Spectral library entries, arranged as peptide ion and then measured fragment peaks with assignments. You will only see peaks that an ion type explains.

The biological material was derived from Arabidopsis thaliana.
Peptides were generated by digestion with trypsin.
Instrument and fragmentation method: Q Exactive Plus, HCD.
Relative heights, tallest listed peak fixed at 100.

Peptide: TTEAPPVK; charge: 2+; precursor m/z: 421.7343
102.0555	10% = immonium E;
129.1024	45% = y1-H2O+;
130.0864	89% = y1-NH3+;
141.1027	7% = internal AP-CO;
147.1129	25% = y1+;
169.0975	8% = internal AP;
169.1337	9% = internal PV-CO;
175.1076	37% = a2+;
185.0921	26% = b2-H2O+;
195.1130	7% = internal PP;
197.1282	6% = internal PV;
201.0869	6% = internal EA;
203.1027	25% = b2+;
213.0864	7% = internal TE-H2O;
231.0973	7% = internal TE;
246.1815	5% = y2+;
294.1813	15% = internal PPV;
314.1335	5% = b3-H2O+;
343.2340	28% = y3+;
440.2870	100% = y4+;
511.3250	24% = y5+;
622.3596	8% = y6-H2O+;
640.3665	16% = y6+;
741.4105	6% = y7+
Est. probability: 99%

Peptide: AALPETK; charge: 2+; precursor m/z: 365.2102
102.0555	6% = immonium E;
115.0870	67% = a2+;
129.1026	46% = y1-H2O+;
130.0866	15% = y1-NH3+;
143.0817	44% = b2+;
147.1130	25% = y1+;
157.1338	27% = internal AL-CO;
183.1497	9% = internal LP-CO;
185.1291	6% = internal AL;
199.1078	22% = internal PE-CO;
211.1441	13% = internal LP;
227.1027	45% = internal PE;
230.1501	23% = y2-H2O+;
231.0984	3% = internal ET;
237.6315	15% = y4++;
248.1606	93% = y2+;
310.1395	4% = internal PET-H2O;
322.1760	4% = internal LPE-H2O;
328.1504	26% = internal PET;
340.1883	5% = internal LPE;
359.1929	23% = y3-H2O+;
377.2053	9% = y3+;
441.2341	3% = internal LPET;
474.2563	100% = y4+;
569.3315	5% = y5-H2O+;
587.3400	16% = y5+;
658.3794	5% = y6+
Est. probability: 99%

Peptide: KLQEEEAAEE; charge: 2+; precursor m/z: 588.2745
101.0710	19% = immonium Q;
102.0552	72% = immonium E;
130.0497	64% = y1-H2O+;
148.0601	100% = y1+;
242.1849	7% = b2+;
259.0918	82% = y2-H2O+;
272.1237	6% = internal EAA;
330.1278	12% = y3-H2O+;
352.2325	7% = b3-H2O+;
353.2177	10% = b3-NH3+;
370.2423	10% = b3+;
387.1501	7% = internal QEE;
499.2893	7% = b4+;
628.3276	12% = b5+;
757.3738	20% = b6+;
800.4056	7% = a7+;
810.3957	6% = b7-H2O+;
828.4055	29% = b7+;
899.4403	16% = b8+
Est. probability: 99%

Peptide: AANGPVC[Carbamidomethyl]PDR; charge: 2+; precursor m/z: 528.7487
115.0865	42% = a2+;
133.0426	23% = immonium C(cam);
143.0812	36% = b2+;
175.1185	100% = y1+;
357.1582	16% = internal PVC[Carbamidomethyl];
370.1686	20% = y3-NH3+;
372.1768	22% = y6++;
387.1971	64% = y3+;
547.2272	78% = y4+;
646.2949	35% = y5+;
743.3453	60% = y6+;
800.3691	41% = y7+
Est. probability: 99%